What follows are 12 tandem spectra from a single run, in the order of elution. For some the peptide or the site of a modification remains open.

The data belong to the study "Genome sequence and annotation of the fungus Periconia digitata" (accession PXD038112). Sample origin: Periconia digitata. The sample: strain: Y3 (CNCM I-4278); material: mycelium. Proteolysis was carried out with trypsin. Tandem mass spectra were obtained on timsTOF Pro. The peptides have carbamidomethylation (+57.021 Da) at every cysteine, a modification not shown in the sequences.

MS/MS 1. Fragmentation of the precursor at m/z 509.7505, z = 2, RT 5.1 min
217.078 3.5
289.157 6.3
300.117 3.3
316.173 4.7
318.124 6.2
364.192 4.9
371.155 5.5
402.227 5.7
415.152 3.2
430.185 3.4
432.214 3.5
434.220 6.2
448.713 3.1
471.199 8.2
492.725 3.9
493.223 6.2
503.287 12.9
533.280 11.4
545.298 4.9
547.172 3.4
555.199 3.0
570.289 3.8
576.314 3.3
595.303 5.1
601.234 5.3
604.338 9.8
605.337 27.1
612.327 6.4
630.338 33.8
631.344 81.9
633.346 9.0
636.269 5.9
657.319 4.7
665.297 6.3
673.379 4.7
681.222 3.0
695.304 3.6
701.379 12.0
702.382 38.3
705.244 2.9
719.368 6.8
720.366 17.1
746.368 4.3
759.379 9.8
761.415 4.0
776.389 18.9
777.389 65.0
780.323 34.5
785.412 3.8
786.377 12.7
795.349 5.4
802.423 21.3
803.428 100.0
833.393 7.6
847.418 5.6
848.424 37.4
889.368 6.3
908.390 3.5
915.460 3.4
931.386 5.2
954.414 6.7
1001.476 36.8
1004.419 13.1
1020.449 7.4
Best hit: no confident match
Neutral mass: 1017.486 Da

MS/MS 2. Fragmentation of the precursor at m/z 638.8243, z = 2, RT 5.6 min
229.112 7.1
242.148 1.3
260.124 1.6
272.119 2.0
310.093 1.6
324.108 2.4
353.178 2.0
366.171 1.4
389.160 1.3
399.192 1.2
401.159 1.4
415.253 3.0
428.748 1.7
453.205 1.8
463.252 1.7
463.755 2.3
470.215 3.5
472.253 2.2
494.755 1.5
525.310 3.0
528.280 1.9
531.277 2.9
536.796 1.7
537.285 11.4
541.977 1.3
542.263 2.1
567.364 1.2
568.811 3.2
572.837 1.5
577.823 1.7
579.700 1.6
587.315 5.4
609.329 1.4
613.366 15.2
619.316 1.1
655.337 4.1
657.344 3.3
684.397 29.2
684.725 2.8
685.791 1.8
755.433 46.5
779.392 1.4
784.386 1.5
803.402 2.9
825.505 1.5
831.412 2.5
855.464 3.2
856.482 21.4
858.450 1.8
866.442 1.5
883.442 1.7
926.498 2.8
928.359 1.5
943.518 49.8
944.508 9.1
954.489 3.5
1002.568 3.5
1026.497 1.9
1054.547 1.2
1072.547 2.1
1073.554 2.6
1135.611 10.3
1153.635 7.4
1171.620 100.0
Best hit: no reliable match
Neutral mass: 1275.634 Da

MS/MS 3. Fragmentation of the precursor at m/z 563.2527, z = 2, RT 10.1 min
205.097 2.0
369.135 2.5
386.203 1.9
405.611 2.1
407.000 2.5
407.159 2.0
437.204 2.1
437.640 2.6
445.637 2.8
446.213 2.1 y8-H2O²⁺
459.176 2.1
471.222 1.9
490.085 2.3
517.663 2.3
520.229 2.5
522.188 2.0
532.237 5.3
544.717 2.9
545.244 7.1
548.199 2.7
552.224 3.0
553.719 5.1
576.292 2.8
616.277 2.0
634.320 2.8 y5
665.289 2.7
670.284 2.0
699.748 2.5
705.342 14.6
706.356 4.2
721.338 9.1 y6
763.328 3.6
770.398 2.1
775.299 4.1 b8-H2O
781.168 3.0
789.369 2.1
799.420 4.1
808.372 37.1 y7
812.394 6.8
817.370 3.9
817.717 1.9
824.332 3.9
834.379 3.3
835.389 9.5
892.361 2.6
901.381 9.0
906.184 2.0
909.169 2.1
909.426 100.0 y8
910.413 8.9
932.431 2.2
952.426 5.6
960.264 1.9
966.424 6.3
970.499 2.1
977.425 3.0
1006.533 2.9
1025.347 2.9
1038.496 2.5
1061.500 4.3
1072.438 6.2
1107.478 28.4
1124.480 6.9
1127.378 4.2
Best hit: SETSSTEAWK
Confidence: 30%
Lower-ranked matches: none found
Neutral mass: 1124.491 Da

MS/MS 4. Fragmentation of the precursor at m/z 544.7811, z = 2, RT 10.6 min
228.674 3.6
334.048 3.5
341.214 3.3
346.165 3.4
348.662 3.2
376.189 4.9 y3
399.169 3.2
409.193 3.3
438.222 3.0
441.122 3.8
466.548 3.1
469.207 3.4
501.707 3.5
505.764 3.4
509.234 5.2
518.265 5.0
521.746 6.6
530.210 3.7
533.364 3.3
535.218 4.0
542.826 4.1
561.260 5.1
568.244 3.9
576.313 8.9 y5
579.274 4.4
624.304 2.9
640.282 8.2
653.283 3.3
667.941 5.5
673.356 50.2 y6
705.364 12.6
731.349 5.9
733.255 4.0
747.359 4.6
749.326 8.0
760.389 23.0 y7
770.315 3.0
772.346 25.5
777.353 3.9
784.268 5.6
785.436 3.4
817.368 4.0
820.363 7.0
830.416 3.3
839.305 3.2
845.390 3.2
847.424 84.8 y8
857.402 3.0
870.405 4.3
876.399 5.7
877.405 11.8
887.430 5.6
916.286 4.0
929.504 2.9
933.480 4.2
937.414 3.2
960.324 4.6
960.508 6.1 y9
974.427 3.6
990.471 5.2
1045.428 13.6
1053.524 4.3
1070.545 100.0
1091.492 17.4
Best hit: QLSSPTVSNR
Confidence: 90%
Lower-ranked matches: none found
Mass error: -13.3 ppm | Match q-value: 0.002 | Neutral mass: 1087.548 Da

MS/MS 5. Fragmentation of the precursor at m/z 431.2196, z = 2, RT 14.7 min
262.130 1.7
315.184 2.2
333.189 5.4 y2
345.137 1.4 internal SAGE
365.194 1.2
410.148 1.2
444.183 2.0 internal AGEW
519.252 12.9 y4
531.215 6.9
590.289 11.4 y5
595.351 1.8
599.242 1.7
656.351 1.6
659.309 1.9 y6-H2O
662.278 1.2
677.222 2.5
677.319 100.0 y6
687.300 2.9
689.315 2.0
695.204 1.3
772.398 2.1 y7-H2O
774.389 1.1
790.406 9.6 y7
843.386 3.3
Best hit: ALSAGEWK
Confidence: 98%
Lower-ranked matches: none found
Mass error: -16.9 ppm | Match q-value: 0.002 | Neutral mass: 860.425 Da

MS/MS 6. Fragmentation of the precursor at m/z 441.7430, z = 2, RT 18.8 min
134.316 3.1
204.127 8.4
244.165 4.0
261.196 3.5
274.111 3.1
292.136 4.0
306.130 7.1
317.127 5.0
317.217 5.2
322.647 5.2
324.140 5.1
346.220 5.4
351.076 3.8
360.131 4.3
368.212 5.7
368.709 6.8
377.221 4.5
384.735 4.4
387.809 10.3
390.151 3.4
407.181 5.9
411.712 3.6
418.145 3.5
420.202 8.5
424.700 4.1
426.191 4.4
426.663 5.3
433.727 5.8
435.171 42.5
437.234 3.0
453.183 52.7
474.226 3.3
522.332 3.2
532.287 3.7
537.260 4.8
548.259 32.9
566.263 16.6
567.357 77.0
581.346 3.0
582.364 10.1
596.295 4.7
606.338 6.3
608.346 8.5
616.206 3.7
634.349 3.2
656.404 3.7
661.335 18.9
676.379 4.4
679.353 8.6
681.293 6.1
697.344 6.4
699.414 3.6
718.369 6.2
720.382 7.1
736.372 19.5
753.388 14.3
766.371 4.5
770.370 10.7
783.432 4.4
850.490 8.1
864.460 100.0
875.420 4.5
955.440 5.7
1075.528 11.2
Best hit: unidentified
Neutral mass: 881.471 Da

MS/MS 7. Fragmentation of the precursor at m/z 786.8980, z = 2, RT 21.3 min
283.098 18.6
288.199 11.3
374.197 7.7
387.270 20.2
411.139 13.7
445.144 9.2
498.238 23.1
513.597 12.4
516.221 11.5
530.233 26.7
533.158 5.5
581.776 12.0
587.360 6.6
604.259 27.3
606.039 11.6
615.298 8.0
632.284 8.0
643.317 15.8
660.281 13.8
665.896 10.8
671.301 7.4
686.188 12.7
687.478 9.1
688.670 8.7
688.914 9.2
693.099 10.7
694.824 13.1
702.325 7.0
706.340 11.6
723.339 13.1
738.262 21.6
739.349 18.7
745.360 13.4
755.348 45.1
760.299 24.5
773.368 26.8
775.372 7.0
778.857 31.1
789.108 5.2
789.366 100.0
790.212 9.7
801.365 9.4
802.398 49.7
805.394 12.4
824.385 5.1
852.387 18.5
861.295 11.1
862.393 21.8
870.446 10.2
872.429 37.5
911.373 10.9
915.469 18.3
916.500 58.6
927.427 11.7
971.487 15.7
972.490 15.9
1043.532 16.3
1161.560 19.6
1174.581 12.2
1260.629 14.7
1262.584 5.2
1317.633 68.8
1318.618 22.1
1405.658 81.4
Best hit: not identified
Neutral mass: 1571.781 Da

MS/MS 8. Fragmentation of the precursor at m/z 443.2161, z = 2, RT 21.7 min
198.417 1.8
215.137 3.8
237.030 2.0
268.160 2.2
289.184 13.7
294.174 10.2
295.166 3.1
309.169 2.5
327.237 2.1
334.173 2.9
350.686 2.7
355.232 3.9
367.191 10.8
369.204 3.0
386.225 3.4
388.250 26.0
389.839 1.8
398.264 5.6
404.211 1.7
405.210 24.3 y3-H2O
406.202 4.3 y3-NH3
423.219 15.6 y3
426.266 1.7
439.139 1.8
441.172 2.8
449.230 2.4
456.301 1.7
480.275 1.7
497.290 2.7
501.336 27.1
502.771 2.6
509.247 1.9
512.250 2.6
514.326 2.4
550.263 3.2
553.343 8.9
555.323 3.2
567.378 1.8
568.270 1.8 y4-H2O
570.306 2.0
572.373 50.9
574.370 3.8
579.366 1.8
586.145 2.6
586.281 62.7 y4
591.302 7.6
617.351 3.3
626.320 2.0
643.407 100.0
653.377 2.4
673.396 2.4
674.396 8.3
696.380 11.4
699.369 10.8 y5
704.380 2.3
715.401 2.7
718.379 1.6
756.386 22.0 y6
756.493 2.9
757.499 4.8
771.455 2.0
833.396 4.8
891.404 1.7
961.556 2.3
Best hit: EGLYEFK
Confidence: 70%
Lower-ranked matches: none found
Neutral mass: 884.418 Da

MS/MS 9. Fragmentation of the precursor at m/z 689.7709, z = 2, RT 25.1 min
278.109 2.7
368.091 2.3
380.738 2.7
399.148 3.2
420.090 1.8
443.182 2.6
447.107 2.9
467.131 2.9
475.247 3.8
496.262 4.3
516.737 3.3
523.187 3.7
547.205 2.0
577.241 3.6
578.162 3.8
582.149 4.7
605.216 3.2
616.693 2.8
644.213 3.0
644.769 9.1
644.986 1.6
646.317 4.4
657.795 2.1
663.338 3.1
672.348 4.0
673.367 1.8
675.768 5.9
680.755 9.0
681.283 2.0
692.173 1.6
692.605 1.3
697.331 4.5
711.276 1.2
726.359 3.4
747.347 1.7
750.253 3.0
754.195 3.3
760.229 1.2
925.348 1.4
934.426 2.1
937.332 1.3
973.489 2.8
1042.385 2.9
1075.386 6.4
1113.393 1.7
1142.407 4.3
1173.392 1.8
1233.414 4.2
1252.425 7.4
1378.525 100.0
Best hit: no reliable match
Neutral mass: 1377.527 Da

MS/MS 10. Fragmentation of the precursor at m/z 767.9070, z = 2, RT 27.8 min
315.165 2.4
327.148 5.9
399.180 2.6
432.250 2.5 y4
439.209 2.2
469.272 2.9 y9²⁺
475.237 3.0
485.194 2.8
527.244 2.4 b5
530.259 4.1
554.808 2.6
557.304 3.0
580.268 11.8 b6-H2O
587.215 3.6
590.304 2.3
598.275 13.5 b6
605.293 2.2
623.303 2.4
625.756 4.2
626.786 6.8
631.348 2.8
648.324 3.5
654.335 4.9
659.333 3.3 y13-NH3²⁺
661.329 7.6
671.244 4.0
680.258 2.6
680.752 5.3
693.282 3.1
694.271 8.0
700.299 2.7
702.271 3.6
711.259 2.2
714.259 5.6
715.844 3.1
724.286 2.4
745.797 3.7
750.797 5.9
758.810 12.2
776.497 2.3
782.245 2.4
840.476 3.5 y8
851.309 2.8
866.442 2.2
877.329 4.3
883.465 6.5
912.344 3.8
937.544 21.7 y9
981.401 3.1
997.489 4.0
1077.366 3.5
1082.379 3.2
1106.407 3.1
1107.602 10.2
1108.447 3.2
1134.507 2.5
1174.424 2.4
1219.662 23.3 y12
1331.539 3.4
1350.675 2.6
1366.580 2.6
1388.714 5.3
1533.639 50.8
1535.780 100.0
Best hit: LSDPNAPPTLPLSGR
Confidence: 60%
Lower-ranked matches: none found
Neutral mass: 1533.799 Da

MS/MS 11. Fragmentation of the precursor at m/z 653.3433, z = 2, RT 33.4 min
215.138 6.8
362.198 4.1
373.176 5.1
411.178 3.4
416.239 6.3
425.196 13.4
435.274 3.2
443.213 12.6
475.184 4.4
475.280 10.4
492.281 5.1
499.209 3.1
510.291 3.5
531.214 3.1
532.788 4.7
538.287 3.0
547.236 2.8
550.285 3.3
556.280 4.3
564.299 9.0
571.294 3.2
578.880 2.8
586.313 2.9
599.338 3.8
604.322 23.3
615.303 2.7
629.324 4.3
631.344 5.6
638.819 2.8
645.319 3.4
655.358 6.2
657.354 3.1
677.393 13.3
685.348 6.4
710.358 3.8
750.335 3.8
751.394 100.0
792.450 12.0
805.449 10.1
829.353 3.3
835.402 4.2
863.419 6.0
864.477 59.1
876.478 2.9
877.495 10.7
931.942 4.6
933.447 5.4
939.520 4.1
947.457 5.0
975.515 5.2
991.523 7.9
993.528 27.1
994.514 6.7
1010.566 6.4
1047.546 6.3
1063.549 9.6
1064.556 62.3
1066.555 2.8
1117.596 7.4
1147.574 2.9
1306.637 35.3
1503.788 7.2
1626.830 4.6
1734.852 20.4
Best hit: none found
Neutral mass: 1304.672 Da

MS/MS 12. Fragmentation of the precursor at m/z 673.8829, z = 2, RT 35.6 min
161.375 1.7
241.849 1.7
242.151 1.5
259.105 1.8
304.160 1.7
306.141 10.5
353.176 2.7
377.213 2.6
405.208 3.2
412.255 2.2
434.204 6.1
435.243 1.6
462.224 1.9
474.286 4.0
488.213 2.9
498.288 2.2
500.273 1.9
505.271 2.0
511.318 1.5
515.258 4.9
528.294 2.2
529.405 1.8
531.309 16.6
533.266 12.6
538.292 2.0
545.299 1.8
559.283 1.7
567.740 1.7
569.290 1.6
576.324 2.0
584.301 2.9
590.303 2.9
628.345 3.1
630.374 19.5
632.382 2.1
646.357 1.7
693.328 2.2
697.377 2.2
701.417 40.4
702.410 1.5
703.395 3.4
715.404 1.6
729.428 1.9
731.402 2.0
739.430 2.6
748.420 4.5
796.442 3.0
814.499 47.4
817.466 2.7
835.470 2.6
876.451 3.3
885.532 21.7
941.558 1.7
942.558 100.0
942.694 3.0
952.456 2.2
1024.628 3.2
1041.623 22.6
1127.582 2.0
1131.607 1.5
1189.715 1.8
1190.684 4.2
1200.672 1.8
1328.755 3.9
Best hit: not identified
Neutral mass: 1345.751 Da